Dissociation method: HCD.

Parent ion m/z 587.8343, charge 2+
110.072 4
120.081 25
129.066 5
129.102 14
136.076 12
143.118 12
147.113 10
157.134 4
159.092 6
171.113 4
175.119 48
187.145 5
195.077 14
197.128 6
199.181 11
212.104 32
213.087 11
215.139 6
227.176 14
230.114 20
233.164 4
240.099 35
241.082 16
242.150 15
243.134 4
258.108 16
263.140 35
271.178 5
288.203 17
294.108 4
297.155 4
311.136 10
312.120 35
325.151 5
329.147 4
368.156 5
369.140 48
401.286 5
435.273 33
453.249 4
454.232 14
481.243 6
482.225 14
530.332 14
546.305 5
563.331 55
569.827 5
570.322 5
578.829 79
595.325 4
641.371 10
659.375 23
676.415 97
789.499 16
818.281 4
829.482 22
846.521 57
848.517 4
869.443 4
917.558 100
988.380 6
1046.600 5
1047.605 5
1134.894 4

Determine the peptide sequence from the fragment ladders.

At charge 2+, a precursor m/z of 587.8343 gives a neutral mass of 1173.654 Da.

y-ion ladder, read starting at the C-terminus, from H2O plus a proton (19.018):
y1 175.119: +156.101 = R
y2 288.203: +113.084 = L/I
y3 435.273: +147.070 = F
y4 563.331: +128.058 = Q
y5 676.415: +113.084 = L/I
y6 789.499: +113.084 = L/I
y7 846.521: +57.022 = G
y8 917.558: +71.037 = A
y9 1046.600: +129.042 = E
Subtracting the last y ion from MH+: 128.06 = Q

b series | from N-terminus | start H+ (1.007):
b2 258.108: +257.101 = a gap consistent with A + W, or C(+57.02) + P, or E + Q
b3 329.147: +71.039 = A

QEAGLLQFLR is the matched peptide, and its calculated mass is 1173.651 Da. The mass differences alone cannot distinguish L from I.

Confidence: 0.99
Ion assignments: 917.558 (y(8)) | 676.415 (y(5)) | 578.829 (precursor-H2O++) | 846.521 (y(7)) | 563.331 (y(4)) | 369.140 (b(4)-NH3) | 175.119 (y(1)) | 240.099 (b(2)-H2O) | 312.120 (b(3)-NH3) | 435.273 (y(3)) | 120.081 (imm. F) | 230.114 (a(2)) | 288.203 (y(2)) | 789.499 (y(6)) | 258.108 (b(2)) | 241.082 (b(2)-NH3) | 242.150 (int(LQ)) | 227.176 (int(LL)) | 482.225 (b(5)-NH3) | 143.118 (int(GL-CO)) | 199.181 (int(LL-CO)) | 311.136 (b(3)-H2O) | 481.243 (b(5)-H2O) | 546.305 (y(4)-NH3) | 368.156 (b(4)-H2O) | 1047.605 (y(9) isotope) | 1046.600 (y(9)) | 129.066 (int(AG)) | 271.178 (y(2)-NH3) | 329.147 (b(3)) | 171.113 (int(GL))